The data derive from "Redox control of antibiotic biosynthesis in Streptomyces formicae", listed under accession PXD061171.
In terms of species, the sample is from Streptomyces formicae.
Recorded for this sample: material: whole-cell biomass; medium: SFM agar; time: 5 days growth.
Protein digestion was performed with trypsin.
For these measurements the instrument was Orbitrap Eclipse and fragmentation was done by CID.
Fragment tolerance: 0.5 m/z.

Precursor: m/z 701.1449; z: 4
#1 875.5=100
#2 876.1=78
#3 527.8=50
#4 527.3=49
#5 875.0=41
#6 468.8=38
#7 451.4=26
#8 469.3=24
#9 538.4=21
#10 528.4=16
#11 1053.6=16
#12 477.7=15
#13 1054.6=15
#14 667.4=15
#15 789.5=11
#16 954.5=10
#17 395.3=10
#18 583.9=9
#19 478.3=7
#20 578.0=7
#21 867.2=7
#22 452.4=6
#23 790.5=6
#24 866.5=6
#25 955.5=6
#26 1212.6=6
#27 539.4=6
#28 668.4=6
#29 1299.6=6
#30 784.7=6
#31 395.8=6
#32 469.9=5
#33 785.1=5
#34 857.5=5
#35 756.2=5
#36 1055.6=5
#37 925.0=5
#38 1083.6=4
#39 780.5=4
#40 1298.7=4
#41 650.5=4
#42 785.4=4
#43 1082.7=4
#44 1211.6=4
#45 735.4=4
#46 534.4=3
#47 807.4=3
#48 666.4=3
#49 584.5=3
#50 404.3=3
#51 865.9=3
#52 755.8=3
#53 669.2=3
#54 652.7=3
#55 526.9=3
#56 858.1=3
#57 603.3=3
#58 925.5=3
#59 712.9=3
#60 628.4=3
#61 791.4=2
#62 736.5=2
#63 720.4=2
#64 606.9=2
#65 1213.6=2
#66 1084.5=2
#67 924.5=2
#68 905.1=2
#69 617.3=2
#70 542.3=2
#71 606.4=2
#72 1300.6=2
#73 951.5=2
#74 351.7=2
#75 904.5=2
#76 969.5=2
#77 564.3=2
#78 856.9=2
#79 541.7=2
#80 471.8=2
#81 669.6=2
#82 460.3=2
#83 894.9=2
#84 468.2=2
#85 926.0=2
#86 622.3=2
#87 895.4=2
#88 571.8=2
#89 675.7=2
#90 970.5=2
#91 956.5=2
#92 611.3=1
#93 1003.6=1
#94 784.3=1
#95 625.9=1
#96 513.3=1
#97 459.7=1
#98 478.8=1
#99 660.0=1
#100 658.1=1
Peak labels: {"451.4": "y1 +K(tmtpro)", "538.4": "y2 +S", "667.4": "y3 +E", "780.5": "y4 +L", "875.0": "y13(2+)", "534.4": "b3 +(tmtpro)-TGA", "720.4": "b5 +SV", "807.4": "b6 +S", "954.5": "b7 +F", "1053.6": "b8 +V", "527.3": "b8(2+)", "789.5": "b6-18", "452.4": "y1 iso1", "539.4": "y2 iso1", "668.4": "y3 iso1", "790.5": "b6-18 iso1", "955.5": "b7 iso1"}
Interpretation: (tmtpro)-TGASVSFVPAQDPIISFLESK(tmtpro)
Match confidence: 99%
Mods: a TMTpro tag on the N-terminus and a TMTpro tag on K21
Error: -0.1 ppm
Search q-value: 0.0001
Organism: Streptomyces formicae